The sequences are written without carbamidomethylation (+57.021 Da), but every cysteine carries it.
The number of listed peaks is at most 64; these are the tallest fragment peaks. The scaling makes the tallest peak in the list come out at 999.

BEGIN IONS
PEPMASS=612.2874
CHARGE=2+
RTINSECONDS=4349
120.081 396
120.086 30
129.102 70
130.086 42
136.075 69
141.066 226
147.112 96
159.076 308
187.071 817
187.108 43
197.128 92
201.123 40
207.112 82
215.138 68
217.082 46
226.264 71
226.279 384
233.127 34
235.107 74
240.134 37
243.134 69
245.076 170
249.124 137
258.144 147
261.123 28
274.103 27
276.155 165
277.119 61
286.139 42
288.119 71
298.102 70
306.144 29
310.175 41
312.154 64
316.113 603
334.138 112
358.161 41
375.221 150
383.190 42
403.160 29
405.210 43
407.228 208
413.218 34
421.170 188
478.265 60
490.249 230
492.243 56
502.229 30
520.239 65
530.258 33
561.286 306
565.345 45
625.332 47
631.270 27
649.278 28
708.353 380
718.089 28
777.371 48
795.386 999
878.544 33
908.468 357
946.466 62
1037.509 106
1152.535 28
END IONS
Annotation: y1 147.112 | y2 276.155 | y3 375.221 | y4 490.249 | y5 561.286 | y6 708.353 | y7 795.386 | y8 908.468 | y9 1037.509 | y10 1152.535 | b2 187.071 | b3 316.113 | y1-H2O 129.102 | y1-NH3 130.086 | y2-H2O 258.144 | y7-H2O 777.371 | b3-H2O 298.102 | a2 159.076 | a3 288.119 | int LS 201.123 | int SF-CO 207.112 | int EL-CO 215.138 | int DE-CO 217.082 | int SF 235.107 | int EL 243.134 | int DE 245.076 | int ADV 286.139 | int SFA 306.144 | int FAD 334.138 | int DEL 358.161 | int SFAD 421.170 | immonium F 120.081
Possible identities: {"ADELSFADVEK": "highly likely, 90%"}
Modifications: none
Formula: C53H82N12O21
Monoisotopic mass: 1222.5717 Da
Precursor error: -9.4 ppm
From protein: dihydrolipoyllysine-residue succinyltransferase (CHLRE_07g343700v5, A8ITS8)
Protein's organism: Chlamydomonas reinhardtii
Neutral mass: 1222.560 Da

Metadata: Species listed for the study: Synechocystis sp. PCC 6803 and Chlamydomonas reinhardtii. Conditions of this sample: extract: co-immunoprecipitation eluate, in-gel trypsin digest. The sample was digested using trypsin. Fragmentation technique: HCD.